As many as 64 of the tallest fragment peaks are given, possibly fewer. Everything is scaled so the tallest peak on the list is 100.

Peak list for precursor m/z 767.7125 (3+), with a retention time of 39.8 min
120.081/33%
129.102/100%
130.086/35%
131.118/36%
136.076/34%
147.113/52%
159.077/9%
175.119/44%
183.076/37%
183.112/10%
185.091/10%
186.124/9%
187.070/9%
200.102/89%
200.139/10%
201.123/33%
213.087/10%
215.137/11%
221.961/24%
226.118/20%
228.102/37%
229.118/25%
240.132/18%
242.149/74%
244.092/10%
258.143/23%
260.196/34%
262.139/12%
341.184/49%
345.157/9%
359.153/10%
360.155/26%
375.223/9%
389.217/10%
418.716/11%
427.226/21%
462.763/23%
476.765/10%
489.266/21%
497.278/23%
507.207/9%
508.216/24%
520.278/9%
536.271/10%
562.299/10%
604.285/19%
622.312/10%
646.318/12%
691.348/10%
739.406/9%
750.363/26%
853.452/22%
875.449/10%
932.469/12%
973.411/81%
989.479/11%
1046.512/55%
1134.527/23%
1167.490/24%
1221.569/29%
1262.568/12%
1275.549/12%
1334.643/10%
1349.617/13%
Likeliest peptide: RKPDLENVSSEGGGGTLDNLDK, probability 0.99
Mass error: -3.8 ppm
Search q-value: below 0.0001
Source protein: Telomere-associated protein RIF1 (Rif1, Q6PR54)
Position in protein: 1489-1510
Protein's organism: Mus musculus
Neutral mass: 2300.116 Da
Order not fixed by the main ion series: R1-D4, L5-E6, S10-E11, G15-L17
Ion assignments: 129.102 y1-H2O, 130.086 y1-NH3, 147.113 y1, 244.092 internal-EGG, 262.139 y2, 341.184 internal-KPD, 375.223 y3, 418.716 b7-NH3 2+, 427.226 b7 2+, 476.765 b8 2+, 489.266 y4, 497.278 b4, 520.278 b9 2+, 604.285 y5, 739.406 b6, 853.452 b7, 875.449 y8, 932.469 y9, 989.479 y10, 1046.512 y11, 1262.568 y13, 1349.617 y14

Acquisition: The sample originates from Mus musculus. The digesting enzyme was trypsin. Recorded with HCD fragmentation (instrument: Q Exactive HF).